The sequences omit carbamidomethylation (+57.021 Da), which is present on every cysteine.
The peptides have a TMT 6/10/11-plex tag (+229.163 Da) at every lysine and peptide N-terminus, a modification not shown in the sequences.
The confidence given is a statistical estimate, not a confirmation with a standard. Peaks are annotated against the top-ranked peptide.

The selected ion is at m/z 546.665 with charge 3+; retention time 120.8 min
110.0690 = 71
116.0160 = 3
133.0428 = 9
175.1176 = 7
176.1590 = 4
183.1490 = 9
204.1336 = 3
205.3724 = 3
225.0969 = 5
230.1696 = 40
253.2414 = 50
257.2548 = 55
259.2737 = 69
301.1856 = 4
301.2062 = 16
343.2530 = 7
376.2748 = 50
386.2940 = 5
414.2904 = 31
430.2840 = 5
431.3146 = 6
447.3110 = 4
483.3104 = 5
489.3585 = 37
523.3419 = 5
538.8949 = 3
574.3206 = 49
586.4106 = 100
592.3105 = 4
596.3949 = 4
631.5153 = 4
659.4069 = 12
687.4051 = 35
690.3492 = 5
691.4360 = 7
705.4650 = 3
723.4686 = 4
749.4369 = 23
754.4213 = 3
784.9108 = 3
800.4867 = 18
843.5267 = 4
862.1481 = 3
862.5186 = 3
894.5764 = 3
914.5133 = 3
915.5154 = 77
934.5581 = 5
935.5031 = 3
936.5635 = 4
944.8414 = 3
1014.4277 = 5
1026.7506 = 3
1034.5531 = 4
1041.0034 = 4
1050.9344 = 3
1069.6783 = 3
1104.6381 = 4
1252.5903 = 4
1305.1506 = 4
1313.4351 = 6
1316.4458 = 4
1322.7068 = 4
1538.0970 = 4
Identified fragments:
mz,ion
376.2748,y1
489.3585,y2
586.4106,y3
723.4686,y4
301.2062,b1
414.2904,b2
574.3206,b3
687.4051,b4
800.4867,b5
915.5154,b6
934.5581,y6-NH3
1034.5531,b7-H2O
386.2940,a2
659.4069,a4
110.0690,Imm-H
133.0428,Imm-C(cam)
230.1696,cleaved tag
Best match: AICILDHPIK, probability 99%
Matched intensity: 60% | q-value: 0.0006 | Neutral mass: 1636.973 Da | Residues whose order the peaks leave open: none

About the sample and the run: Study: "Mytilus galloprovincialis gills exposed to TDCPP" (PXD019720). Species sampled: Mytilus galloprovincialis. Cleaved with trypsin. Acquisition was done on LTQ Orbitrap Elite.